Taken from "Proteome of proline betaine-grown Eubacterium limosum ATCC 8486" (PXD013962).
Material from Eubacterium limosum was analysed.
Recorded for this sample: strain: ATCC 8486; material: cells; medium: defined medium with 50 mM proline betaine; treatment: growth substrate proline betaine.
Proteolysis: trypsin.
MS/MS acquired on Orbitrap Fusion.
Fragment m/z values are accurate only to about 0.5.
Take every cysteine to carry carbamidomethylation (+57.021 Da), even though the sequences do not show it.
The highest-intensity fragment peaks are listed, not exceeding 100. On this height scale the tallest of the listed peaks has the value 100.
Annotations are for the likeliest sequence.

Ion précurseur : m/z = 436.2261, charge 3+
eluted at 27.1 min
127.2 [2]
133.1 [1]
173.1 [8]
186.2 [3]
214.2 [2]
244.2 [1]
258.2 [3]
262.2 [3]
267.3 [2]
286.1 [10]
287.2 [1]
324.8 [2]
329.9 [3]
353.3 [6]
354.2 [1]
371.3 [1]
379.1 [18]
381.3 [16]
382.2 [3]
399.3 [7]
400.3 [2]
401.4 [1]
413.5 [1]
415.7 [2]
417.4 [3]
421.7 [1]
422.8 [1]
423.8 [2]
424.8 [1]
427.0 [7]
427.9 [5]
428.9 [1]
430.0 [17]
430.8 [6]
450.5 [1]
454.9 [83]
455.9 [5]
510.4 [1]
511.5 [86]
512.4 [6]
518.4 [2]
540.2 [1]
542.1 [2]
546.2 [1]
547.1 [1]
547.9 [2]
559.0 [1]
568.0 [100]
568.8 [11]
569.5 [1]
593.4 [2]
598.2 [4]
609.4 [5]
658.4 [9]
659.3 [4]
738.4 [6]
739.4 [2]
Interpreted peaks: 173.1 -> b2, 262.2 -> y2, 267.3 -> y4++, 286.1 -> b3, 324.8 -> y5++, 379.1 -> y9+++ or b7-H2O++, 381.3 -> y6++ or b4-H2O, 399.3 -> b4, 454.9 -> y7++, 511.5 -> y8++, 568.0 -> y9++
Suggested sequence: GDILFIN[+0.9840]DRDK
Match confidence: probable
Modifications: deamidation on N7
Monoisotopic mass: 1305.6565 Da
Precursor mass error: -0.0 ppm
Share of listed intensity explained: 70%
Cleavages seen: 6 of 10
Source protein: Uncharacterized protein (B2M23_07925, A0A0U2MHS1)
Position in protein: 30-40
Measured neutral mass: 1305.656 Da
Residues the ladder does not order: G1-D2, F5-I6, D8-R9, D10-K11